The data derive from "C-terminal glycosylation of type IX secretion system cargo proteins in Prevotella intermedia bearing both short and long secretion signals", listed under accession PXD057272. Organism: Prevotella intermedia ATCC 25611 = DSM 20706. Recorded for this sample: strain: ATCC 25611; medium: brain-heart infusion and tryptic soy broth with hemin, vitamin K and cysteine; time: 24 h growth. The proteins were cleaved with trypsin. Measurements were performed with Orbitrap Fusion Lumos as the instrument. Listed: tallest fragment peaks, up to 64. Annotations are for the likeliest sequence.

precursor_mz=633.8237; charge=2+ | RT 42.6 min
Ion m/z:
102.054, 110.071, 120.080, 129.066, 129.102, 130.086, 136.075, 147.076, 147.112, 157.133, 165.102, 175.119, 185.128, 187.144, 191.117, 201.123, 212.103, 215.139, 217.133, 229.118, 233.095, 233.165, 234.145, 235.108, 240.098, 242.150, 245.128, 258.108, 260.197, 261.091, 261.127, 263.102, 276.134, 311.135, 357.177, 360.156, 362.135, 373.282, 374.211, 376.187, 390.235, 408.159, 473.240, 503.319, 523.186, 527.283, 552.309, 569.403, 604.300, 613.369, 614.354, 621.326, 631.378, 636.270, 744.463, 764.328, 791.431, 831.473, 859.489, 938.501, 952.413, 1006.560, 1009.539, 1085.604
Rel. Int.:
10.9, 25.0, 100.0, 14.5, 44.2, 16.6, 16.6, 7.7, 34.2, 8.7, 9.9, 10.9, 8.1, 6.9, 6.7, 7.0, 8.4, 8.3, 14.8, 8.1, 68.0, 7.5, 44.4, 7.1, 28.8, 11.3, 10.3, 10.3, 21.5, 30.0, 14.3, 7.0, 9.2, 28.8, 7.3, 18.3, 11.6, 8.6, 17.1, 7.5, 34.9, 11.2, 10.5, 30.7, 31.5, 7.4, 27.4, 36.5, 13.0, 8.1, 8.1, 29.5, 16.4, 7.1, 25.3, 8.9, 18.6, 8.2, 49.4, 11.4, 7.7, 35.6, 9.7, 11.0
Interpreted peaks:
y1	147.112
y2	234.145
y4	390.235
y5	503.319
y6	631.378
y7	744.463
y8	859.489
y9	1006.560
b2	261.091
b3	408.159
b4	523.186
b5	636.270
b6	764.328
y1-H2O	129.102
y1-NH3	130.086
y6-H2O	613.369
y6-NH3	614.354
a2	233.095
int. DL-CO	201.123
int. DL	229.118
int. FD-CO	235.108
int. LQ	242.150
int. FD	263.102
int. DLQ	357.177
int. FDL	376.187
F immonium	120.080
Putative IDs: {"M(ox)P(ox)FDLQIGVSK": "fairly confident"}
PTMs: oxidation on M1 and oxidation on P2 | Formula: C56H91N13O18S | Theoretical neutral mass: 1265.6326 Da | Precursor error: +0.2 ppm | Matched intensity: 55% | Observed mass: 1265.633 Da | Order not fixed by the main ion series: M1-P2, G8-V9